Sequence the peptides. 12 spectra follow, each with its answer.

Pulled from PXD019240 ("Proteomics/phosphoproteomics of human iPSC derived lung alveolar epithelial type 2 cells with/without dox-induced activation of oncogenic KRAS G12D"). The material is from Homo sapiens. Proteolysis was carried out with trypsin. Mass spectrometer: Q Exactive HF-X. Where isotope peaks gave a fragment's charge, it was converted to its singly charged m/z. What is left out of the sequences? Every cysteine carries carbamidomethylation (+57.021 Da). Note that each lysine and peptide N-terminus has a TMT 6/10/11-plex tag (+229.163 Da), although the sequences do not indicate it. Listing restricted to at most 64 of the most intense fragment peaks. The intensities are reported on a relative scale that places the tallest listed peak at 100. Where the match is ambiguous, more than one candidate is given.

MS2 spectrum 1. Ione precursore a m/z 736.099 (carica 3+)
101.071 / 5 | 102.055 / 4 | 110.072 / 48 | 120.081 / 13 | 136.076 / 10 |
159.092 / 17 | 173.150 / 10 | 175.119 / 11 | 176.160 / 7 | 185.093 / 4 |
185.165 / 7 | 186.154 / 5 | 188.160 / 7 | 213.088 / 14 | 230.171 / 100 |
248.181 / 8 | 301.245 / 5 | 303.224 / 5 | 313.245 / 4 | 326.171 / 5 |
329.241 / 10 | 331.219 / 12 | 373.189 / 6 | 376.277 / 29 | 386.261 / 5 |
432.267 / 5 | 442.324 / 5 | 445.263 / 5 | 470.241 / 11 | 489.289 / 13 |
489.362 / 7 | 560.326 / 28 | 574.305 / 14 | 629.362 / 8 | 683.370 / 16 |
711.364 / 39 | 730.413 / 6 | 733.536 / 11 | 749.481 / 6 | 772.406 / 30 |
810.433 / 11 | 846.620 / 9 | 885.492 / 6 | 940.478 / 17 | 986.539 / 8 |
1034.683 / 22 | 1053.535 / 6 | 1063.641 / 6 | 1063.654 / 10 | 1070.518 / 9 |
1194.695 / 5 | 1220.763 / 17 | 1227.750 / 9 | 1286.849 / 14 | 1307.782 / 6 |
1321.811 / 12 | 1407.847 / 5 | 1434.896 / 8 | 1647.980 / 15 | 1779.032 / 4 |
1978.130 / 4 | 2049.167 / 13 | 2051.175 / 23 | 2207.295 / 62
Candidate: TTGAPDITWGMLKK
Est. probability: 0.99
Also possible: none found
Source protein: Periphilin-1 (PPHLN1, Q8NEY8)
Species: Homo sapiens
Peaks accounted for:
whole tag 230.171
b6+ 772.406
y1+ 376.277
b4+ 560.326
y5+ 1034.683
y6+ 1220.763
imm(W) 159.092
b3+ 489.289
y7+ 1321.811
b1+ 331.219
y2+ 733.536
y3+ 846.620
b8+ 986.539
y8+ 1434.896
b7+ 885.492
a1+ 303.224
b2+ 432.267
internal PDI 326.171

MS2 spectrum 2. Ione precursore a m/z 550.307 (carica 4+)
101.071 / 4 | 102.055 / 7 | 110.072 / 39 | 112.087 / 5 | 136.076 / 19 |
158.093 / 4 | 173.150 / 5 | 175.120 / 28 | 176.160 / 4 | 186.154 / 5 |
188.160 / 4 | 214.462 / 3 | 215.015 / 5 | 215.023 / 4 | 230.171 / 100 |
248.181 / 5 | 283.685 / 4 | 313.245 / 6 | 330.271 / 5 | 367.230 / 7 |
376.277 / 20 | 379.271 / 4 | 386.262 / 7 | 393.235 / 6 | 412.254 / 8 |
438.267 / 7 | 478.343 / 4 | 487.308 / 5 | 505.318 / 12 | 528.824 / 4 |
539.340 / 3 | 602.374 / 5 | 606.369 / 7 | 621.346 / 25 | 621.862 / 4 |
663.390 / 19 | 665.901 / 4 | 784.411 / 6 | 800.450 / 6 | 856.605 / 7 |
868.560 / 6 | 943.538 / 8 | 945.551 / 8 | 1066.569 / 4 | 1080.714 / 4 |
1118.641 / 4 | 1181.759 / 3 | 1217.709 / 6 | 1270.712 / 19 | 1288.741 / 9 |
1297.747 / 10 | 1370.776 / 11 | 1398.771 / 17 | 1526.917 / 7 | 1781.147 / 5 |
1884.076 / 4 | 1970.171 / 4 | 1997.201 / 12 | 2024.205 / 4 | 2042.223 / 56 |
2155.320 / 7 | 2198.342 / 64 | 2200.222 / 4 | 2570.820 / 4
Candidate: YLDYEKQHGTEK
Est. probability: 0.99
Also possible: none found
Source protein: Protein RRP5 homolog (PDCD11, Q14690)
Species: Homo sapiens
Peaks accounted for:
whole tag 230.171
imm(H) 110.072
b3+ 621.346
y1+ 376.277
b6+ 1270.712
imm(Y) 136.076
y4+ 663.390
b7+ 1398.771
y2+ 505.318
a7+ 1370.776
imm(E) 102.055
y3+ 606.369
y5+ 800.450
b4+ 784.411
b1+ 393.235
y2-H2O+ 487.308
imm(Q) 101.071

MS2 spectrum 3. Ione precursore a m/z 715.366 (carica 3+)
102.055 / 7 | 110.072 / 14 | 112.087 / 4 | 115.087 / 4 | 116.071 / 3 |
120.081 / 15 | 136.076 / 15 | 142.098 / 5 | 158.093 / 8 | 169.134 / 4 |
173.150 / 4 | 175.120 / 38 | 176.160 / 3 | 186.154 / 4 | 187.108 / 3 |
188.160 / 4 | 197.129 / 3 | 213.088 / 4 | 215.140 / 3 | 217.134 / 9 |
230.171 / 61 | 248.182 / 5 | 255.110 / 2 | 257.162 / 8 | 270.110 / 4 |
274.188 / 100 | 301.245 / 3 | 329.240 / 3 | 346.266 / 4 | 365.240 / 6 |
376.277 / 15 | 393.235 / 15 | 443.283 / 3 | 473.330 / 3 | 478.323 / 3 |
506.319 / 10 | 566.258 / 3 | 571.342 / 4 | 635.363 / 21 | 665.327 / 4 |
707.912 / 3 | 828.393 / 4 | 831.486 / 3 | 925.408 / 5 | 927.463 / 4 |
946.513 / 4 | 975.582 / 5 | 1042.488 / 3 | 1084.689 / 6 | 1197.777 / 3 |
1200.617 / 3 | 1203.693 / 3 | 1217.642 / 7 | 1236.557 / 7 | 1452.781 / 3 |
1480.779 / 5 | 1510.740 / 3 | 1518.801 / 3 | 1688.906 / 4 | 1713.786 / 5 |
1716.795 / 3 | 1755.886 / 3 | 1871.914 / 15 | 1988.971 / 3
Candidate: YIEPVDRDVYFEDVR
Est. probability: 0.99
Also possible: none found
Source protein: Eukaryotic elongation factor 2 kinase (EEF2K, O00418)
Species: Homo sapiens
Peaks accounted for:
y2+ 274.188
whole tag 230.171
y1+ 175.120
b3+ 635.363
imm(F) 120.081
b1+ 393.235
imm(Y) 136.076
b2+ 506.319
y1-NH3+ 158.093
y2-NH3+ 257.162
b8+ 1217.642
imm(E) 102.055
a1+ 365.240
y7+ 927.463
y6+ 828.393
y5+ 665.327
imm(R-NH3) 112.087
internal PV-CO 169.134
b6+ 946.513
b12+ 1755.886
y8+ 1042.488
b8-NH3+ 1200.617
b5+ 831.486
a2+ 478.323
internal PV 197.129

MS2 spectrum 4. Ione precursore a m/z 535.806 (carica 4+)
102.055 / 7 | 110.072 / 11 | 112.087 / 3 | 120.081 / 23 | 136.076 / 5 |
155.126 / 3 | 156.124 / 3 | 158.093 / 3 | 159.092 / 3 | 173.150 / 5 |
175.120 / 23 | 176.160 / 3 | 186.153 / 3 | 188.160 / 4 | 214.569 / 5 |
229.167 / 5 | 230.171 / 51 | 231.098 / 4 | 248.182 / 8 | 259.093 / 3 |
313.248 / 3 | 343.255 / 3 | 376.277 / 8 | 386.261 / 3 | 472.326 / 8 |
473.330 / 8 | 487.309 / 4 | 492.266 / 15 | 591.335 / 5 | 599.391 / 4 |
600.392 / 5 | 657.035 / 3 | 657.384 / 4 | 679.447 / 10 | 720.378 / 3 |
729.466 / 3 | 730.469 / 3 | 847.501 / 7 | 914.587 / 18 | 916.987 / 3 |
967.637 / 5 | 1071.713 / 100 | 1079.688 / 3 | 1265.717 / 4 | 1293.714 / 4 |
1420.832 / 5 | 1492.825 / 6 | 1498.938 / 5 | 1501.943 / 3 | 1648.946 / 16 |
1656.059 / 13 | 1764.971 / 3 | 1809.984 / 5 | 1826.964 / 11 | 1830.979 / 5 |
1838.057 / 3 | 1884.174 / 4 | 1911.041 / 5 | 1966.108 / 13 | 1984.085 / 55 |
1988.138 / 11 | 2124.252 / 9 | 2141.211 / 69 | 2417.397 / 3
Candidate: FDVESKEWKER
Est. probability: 0.99
Also possible: none found
Source protein: E3 SUMO-protein ligase RanBP2 (RANBP2, P49792)
Species: Homo sapiens
Peaks accounted for:
whole tag 230.171
imm(F) 120.081
y1+ 175.120
y9+ 1648.946
b2+ 492.266
b10+ 1966.108
y4+ 847.501
imm(E) 102.055
y7+ 1420.832
b3+ 591.335
a7+ 1265.717
b7+ 1293.714
imm(W) 159.092
y1-NH3+ 158.093
imm(R-NH3) 112.087
b4+ 720.378

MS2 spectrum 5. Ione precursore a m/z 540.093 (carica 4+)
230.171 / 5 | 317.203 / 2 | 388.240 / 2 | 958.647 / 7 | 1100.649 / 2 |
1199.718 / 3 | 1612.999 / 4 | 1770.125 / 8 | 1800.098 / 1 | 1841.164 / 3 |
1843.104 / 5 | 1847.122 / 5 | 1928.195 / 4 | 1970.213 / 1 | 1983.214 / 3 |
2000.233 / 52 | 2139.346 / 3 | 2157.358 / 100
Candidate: SAPGGGSKVPQKK
Est. probability: 0.90
Also possible: none found
Source protein: Nucleophosmin (NPM1, P06748)
Species: Homo sapiens
Peaks accounted for:
precursor+ 2157.358
y11+ 1770.125
y4+ 958.647
whole tag 230.171
y12+ 1841.164
b9+ 1199.718
b8+ 1100.649
b2+ 388.240
b1+ 317.203

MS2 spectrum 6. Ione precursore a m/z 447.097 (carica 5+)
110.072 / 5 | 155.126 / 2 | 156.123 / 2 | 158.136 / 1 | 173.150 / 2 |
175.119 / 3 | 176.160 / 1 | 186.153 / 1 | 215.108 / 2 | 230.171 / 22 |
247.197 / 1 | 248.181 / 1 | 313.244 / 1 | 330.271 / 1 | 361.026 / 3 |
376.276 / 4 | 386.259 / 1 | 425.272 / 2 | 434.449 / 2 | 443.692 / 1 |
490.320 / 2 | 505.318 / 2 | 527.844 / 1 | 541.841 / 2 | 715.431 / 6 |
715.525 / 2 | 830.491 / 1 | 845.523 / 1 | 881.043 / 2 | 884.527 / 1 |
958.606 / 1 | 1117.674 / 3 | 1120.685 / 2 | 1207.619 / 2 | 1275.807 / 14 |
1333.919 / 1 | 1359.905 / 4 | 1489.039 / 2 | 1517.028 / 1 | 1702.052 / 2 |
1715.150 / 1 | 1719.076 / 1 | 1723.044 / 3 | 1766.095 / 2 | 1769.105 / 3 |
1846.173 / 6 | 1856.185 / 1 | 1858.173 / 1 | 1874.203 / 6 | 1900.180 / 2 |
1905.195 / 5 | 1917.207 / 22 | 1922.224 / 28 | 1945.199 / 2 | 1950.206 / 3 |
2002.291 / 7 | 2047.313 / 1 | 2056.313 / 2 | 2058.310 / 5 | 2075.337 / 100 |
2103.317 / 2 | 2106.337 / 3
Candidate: SKGKAKPQNK
Est. probability: 0.90
Also possible: none found
Source protein: ATP-binding cassette sub-family F member 1 (ABCF1, Q8NE71)
Species: Homo sapiens
Peaks accounted for:
whole tag 230.171
y4+ 715.431
y1+ 376.276
y2+ 490.320
a6+ 1489.039
b6+ 1517.028
b9+ 1856.185
precursor-NH3^5 443.692

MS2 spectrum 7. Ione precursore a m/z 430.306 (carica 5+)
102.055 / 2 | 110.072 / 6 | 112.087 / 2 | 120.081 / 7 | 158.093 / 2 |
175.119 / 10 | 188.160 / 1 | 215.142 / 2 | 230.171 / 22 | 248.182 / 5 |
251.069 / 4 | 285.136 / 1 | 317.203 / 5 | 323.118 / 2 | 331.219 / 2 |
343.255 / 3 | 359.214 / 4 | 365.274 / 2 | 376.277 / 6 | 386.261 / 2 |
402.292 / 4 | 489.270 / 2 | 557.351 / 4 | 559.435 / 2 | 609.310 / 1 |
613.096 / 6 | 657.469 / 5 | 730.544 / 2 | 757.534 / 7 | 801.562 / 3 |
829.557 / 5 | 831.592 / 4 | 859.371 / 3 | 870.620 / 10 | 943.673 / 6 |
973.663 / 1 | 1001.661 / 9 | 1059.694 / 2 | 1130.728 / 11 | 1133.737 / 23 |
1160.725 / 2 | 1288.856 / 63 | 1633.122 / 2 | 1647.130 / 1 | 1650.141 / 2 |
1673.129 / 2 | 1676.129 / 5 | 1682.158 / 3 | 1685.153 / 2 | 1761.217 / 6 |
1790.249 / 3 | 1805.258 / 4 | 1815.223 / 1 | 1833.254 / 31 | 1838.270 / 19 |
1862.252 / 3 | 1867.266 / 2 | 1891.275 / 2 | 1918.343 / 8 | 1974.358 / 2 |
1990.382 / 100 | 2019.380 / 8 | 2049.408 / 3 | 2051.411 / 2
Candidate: IFKKPLKK
Est. probability: 0.90
Also possible: none found
Source protein: Stromal interaction molecule 1 (STIM1, Q13586)
Species: Homo sapiens
Peaks accounted for:
whole tag 230.171
imm(F) 120.081
y4+ 943.673
y1+ 376.277
y7+ 1805.258
b1+ 343.255

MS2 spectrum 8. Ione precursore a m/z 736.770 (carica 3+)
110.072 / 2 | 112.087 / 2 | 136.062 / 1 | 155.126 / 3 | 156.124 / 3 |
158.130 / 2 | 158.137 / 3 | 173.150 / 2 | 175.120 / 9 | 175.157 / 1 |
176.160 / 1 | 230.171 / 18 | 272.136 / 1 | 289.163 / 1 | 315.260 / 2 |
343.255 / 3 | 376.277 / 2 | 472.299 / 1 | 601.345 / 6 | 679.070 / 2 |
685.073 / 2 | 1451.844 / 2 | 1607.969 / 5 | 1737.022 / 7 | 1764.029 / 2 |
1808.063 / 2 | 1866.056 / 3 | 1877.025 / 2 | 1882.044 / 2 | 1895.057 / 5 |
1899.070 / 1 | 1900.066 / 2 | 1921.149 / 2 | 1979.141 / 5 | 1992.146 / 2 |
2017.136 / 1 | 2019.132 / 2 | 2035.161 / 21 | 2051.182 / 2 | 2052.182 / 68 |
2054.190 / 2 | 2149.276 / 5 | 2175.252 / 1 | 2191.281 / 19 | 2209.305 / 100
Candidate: LEEYKKEQAINR
Est. probability: 0.90
Also possible: none found
Source protein: Small integral membrane protein 20 (SMIM20, Q8N5G0)
Species: Homo sapiens
Peaks accounted for:
whole tag 230.171
y1+ 175.120
y10+ 1737.022
b3+ 601.345
b7+ 1607.969
y11+ 1866.056
b1+ 343.255
a1+ 315.260
imm(R-NH3) 112.087
y2-NH3+ 272.136
b2+ 472.299
y2+ 289.163

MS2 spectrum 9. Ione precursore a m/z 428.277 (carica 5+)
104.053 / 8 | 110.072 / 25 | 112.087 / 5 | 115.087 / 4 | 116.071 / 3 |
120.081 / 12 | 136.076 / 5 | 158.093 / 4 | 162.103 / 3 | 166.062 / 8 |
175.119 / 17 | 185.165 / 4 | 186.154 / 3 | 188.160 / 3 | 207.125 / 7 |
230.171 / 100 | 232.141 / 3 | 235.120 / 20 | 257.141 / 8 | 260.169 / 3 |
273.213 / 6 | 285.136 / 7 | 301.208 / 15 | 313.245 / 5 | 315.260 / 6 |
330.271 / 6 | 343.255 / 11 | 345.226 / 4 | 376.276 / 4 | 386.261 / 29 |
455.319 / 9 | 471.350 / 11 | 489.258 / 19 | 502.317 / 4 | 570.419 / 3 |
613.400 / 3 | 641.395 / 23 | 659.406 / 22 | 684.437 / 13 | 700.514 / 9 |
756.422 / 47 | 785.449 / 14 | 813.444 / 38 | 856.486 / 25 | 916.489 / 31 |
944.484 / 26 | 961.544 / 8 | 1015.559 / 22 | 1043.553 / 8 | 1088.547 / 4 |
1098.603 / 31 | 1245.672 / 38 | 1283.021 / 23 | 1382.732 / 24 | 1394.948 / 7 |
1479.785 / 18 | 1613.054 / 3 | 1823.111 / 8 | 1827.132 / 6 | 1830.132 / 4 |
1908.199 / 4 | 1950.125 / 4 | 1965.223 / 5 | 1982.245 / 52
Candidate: LKPTRKFAYLGR
Est. probability: 0.90
Also possible: none found
Source protein: Large ribosomal subunit protein uL13 (RPL13A, P40429)
Species: Homo sapiens
Peaks accounted for:
whole tag 230.171
y1+ 175.119
imm(F) 120.081
b1+ 343.255
b2+ 700.514
b6-NH3+ 1394.948
a1+ 315.260
imm(R-NH3) 112.087
imm(Y) 136.076
y3+ 345.226
y1-NH3+ 158.093
b8-NH3+ 1613.054
y2+ 232.141

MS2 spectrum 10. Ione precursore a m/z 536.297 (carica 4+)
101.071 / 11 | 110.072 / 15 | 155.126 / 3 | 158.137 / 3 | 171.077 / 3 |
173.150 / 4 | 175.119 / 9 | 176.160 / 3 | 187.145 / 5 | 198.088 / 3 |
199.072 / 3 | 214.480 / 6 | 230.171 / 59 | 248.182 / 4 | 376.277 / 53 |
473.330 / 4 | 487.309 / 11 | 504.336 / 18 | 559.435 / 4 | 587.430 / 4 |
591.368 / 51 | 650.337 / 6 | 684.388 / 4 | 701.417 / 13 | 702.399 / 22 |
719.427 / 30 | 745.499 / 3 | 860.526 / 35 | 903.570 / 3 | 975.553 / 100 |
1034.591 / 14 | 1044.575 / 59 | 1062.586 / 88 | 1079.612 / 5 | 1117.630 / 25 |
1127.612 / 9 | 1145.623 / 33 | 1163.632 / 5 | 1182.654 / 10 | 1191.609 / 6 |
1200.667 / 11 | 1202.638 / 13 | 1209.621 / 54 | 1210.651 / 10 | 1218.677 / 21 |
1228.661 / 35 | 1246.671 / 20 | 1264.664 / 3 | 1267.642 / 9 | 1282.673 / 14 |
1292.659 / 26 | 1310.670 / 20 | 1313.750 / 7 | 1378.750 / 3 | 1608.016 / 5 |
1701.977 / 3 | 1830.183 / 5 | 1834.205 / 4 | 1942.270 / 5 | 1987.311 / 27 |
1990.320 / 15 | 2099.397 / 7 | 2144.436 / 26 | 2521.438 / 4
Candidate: KGTDDSM[+15.9949]TLQSQK
Est. probability: 0.99
Also possible: none found
Source protein: Histone deacetylase complex subunit SAP18 (SAP18, O00422)
Species: Homo sapiens
Peaks accounted for:
b5+ 975.553
b6+ 1062.586
b6-H2O+ 1044.575
whole tag 230.171
b7+ 1209.621
y1+ 376.277
y3+ 591.368
b4+ 860.526
b7-CH4SO+ 1145.623
y4+ 719.427
b8-H2O+ 1292.659
y4-NH3+ 702.399
b8+ 1310.670
b8-CH4SO+ 1246.671
y2+ 504.336
a8+ 1282.673
a6+ 1034.591
y4-H2O+ 701.417
y2-NH3+ 487.309
imm(Q) 101.071
b7-H2O+ 1191.609
b1+ 587.430
a1+ 559.435
b3+ 745.499

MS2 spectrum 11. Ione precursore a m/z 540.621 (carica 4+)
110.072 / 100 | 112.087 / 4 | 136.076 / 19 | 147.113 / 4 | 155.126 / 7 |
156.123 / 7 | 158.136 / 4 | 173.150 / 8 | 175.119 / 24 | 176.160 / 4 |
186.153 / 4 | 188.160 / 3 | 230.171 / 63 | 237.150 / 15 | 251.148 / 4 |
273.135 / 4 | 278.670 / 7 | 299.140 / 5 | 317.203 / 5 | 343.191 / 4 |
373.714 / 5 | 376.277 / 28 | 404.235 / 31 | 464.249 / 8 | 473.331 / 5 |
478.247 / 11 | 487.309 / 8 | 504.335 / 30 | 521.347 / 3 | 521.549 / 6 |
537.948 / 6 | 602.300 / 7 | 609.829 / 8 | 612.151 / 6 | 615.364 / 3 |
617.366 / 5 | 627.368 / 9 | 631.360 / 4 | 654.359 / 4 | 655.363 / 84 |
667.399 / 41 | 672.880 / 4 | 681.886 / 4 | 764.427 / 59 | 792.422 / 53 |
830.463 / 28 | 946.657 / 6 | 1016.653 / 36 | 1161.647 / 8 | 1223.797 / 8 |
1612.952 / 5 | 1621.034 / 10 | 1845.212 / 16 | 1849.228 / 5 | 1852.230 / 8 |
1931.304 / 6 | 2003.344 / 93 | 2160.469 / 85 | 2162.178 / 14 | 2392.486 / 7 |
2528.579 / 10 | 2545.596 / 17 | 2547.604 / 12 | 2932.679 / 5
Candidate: SAVKKKPQK
Est. probability: 0.90
Also possible: none found
Source protein: Nucleolar and coiled-body phosphoprotein 1 (NOLC1, Q14978)
Species: Homo sapiens
Peaks accounted for:
whole tag 230.171
y2+ 504.335
y1+ 376.277
b3+ 487.309
b1+ 317.203

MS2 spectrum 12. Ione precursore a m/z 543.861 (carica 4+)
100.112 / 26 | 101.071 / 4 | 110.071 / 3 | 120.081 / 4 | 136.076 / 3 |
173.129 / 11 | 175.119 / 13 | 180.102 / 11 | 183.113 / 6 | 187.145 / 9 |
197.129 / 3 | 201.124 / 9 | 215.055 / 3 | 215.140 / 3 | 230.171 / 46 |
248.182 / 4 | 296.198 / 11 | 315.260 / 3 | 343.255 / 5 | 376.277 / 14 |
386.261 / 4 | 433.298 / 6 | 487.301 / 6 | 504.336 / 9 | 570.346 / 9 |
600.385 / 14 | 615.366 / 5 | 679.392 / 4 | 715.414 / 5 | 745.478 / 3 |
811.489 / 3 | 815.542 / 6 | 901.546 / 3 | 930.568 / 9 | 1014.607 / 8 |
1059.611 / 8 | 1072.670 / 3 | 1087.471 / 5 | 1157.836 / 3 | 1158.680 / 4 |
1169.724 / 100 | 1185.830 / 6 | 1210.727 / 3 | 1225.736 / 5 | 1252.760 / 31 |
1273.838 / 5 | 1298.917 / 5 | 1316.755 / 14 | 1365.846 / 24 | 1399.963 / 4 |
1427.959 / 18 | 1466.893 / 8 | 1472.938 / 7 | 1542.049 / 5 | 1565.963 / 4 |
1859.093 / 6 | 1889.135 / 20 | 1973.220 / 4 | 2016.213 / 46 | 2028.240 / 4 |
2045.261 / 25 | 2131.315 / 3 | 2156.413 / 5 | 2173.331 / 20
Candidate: QKKLIELQAGK
Est. probability: 0.90
Also possible: none found
Source protein: Glucosidase 2 subunit beta (PRKCSH, P14314)
Species: Homo sapiens
Peaks accounted for:
whole tag 230.171
b6+ 1427.959
y1+ 376.277
y3+ 504.336
y2+ 433.298
b4+ 1185.830
b5+ 1298.917
y4-NH3+ 615.366
imm(Q) 101.071
a6+ 1399.963
a4+ 1157.836
y5+ 745.478